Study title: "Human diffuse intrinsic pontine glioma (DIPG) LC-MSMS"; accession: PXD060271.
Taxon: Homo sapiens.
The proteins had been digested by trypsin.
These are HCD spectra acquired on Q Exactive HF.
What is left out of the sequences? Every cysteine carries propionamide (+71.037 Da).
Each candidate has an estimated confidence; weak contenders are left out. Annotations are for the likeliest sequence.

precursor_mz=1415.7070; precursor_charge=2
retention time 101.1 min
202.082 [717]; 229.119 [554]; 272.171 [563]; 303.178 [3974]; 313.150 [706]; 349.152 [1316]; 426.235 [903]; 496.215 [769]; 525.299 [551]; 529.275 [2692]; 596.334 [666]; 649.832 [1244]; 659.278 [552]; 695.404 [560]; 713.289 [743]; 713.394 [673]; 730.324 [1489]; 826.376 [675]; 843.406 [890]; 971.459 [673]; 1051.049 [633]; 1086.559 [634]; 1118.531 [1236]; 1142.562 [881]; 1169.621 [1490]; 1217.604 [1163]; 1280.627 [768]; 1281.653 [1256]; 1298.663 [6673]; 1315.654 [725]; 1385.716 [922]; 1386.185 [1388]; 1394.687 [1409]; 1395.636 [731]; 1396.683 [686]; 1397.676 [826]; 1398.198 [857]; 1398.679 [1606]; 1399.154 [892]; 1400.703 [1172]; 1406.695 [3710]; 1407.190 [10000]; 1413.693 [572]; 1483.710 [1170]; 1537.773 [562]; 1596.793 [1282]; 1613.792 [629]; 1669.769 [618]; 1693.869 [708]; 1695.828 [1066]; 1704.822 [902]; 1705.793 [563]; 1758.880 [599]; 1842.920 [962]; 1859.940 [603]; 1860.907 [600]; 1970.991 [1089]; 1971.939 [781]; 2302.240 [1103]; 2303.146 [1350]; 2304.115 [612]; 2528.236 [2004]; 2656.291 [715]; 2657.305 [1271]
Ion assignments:
* 1407.190 = p-17^2
* 1298.663 = y10
* 303.178 = y2
* 1406.695 = p-18^2
* 529.275 = y4
* 2528.236 = b21
* 1169.621 = y9
* 730.324 = b6
* 349.152 = b3
* 1596.793 = y13-17
* 2657.305 = b22 M+1
* 1118.531 = b9
* 1400.703 = b12-17
* 1483.710 = y12-17
* 1217.604 = b10
* 1970.991 = y16-17
* 1842.920 = y15-17
* 843.406 = b7
* 1142.562 = b19-18^2
* 496.215 = b4
* 713.289 = b6-17
* 202.082 = b2
* 2656.291 = b22
* 826.376 = b7-17
* 971.459 = b8
* 1086.559 = y18^2
* 1051.049 = y17^2
* 1613.792 = y13
* 1859.940 = y15
* 1413.693 = y11
* 659.278 = b5
Best candidate: SNFFYAIQFVLSDEFSHLRPEQR
Confidence in the match: 99%
Modifications: none
Elemental formula: C131H188N34O37
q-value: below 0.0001
Protein match: Structural maintenance of chromosomes protein 3 (SMC3, Q9UQE7)
Precursor neutral mass: 2829.399 Da
Order not shown by the fragments: S1-N2, L11-S12, F15-R19, P20-E21